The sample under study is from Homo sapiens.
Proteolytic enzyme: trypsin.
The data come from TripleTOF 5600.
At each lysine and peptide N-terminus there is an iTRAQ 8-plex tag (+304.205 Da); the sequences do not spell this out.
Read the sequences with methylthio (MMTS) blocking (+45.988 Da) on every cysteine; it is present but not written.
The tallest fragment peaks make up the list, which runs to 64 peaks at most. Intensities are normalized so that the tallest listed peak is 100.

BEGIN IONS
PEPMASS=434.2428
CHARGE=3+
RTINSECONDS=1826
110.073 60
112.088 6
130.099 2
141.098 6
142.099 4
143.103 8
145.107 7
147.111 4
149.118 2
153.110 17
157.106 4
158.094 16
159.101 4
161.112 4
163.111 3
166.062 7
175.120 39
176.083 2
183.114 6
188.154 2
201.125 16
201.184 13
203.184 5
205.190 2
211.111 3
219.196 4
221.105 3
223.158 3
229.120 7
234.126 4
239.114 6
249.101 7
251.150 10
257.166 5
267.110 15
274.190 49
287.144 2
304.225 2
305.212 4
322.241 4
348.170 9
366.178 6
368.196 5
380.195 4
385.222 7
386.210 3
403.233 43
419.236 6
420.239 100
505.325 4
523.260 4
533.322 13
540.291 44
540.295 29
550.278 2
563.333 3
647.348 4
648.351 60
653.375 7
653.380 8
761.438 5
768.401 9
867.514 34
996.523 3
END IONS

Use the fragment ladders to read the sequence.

Charge 3+ and m/z 434.2428 put the neutral mass of the precursor at 1299.707 Da.

For the y series, read from the C-terminus and start from water plus a proton (19.018):
y1 175.120: +156.102 = R
y2 274.190: +99.070 = V
y3 403.233: +129.043 = E
y4 540.291: +137.058 = H
y5 653.375: +113.084 = L/I
y6 768.401: +115.026 = D
MH+ exceeds the last y ion by 532.31, corresponding to a gap that may be D + L/I, or E + V, or M + P, after taking off the terminal +304.21 (this step gives no order)

Starting from a proton (1.007), the b series reads from the N-terminus:
b1 420.239: +419.232 = D with the terminal +304.21
b2 533.322: +113.083 = L/I
b3 648.351: +115.029 = D
b4 761.438: +113.087 = L/I

With a calculated mass of 1299.709 Da, DIDIHEVR is the matched peptide. These steps cannot tell L from I.

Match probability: 0.99
Peak labels: H immonium (110.073), R-NH3 immonium (112.088), y1-NH3+ (158.094), y1+ (175.120), int ID-CO (201.125), int IH-CO (223.158), int ID (229.120), int HE-CO (239.114), int HE-H2O (249.101), int IH (251.150), y2-NH3+ (257.166), int HE (267.110), y2+ (274.190), cleaved tag (305.212), int DIH (366.178), int IHE (380.195), y3-H2O+ (385.222), y3-NH3+ (386.210), y3+ (403.233), b1+ (420.239), a2+ (505.325), y4-NH3+ (523.260), b2+ (533.322), y4+ (540.291), b3+ (648.351), y5+ (653.375), b4+ (761.438), y6+ (768.401)